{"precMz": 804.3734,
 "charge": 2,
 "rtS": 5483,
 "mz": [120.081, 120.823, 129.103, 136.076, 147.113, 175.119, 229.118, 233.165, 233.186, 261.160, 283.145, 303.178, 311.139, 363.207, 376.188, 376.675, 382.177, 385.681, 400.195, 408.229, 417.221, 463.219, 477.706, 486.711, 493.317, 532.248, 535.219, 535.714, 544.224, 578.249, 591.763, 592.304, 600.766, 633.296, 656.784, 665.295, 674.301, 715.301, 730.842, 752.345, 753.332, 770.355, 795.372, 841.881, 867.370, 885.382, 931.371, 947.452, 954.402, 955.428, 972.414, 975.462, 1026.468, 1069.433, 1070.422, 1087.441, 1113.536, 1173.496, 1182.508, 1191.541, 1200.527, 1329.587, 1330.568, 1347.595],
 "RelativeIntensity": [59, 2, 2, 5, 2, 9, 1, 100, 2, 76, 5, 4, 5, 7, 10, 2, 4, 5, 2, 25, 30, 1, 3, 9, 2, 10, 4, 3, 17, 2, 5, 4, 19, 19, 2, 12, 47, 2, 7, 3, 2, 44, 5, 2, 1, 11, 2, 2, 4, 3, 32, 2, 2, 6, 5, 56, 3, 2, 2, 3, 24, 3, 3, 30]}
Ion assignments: Imm-F (120.081) | y1 (175.119) | internal ID (229.118) | a2 (233.165) | b2 (261.160) | y2 (303.178) | internal FID (376.188) | y6-18(2+) (376.675) | y6(2+) (385.681) | y3-17 (400.195) | b3 (408.229) | y3 (417.221) | internal FIDS (463.219) | y8-18(2+) (477.706) | y8(2+) (486.711) | y4 (532.248) | y9-18(2+) (535.219) | y9-17(2+) (535.714) | y9(2+) (544.224) | y10-18(2+) (591.763) | y10(2+) (600.766) | y5 (633.296) | y11-18(2+) (665.295) | y11(2+) (674.301) | y12(2+) (730.842) | y6-18 (752.345) | y6-17 (753.332) | y6 (770.355) | parent-18(2+) (795.372) | y7-18 (867.370) | y7 (885.382) | y8-18 (954.402) | y8 (972.414) | b8 (975.462) | y9-18 (1069.433) | y9-17 (1070.422) | y9 (1087.441) | y10-18 (1182.508) | b10 (1191.541) | y10 (1200.527) | y11-18 (1329.587) | y11-17 (1330.568) | y11 (1347.595)
Ranking:
1. FIFIDSDHTDNQR, probability 0.99
Explained intensity: 92%
Bond coverage: 12 of 12
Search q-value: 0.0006
Protein match: Protein disulfide-isomerase (P4HB, P07237)
Taxon: Homo sapiens

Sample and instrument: Species of origin: Homo sapiens. The digest was prepared with trypsin. Ions fragmented via HCD.